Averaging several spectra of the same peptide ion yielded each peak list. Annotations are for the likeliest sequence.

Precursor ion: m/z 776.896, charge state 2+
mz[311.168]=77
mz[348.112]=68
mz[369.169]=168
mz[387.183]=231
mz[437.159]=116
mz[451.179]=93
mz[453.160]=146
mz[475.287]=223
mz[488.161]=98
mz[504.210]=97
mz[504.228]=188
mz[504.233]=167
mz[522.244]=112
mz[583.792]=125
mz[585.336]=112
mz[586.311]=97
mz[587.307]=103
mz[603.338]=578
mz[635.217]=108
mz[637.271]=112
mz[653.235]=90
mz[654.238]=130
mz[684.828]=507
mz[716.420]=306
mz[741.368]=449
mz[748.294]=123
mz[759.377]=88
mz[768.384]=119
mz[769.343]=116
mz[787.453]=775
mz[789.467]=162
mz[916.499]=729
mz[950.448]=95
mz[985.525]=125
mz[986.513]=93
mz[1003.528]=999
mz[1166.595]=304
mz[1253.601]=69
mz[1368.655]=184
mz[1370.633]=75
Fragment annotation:
475.287: y(4)
603.338: y(5) +Q
716.420: y(6) +I
787.453: y(7) +A
916.499: y(8) +E
1003.528: y(9) +S
1166.595: y(10) +Y
583.792: y(10)^2
1253.601: y(11) +S
1368.655: y(12) +N[Deamidated]
684.828: y(12)^2
741.368: y(13)^2 +L
387.183: b(4)
637.271: b(6) +YS
950.448: b(9) +EAI
585.336: y(5)-H2O
586.311: y(5)-NH3
985.525: y(9)-H2O
986.513: y(9)-NH3
369.169: b(4)-H2O
748.294: b(7)-H2O
768.384: precursor-NH3^2
451.179: internal-YSEA
453.160: internal-N[Deamidated]SYS
Peptide call: ALN[Deamidated]SYSEAIQNTLK
Reliability: 0.99
Modified residues: deamidation on N3
Elemental formula: C67H109N17O25
Theoretical neutral mass: 1551.7781 Da
Stretches of unproven order: N11-K14

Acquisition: This one is from Zea mays. The method of fragmentation was CID.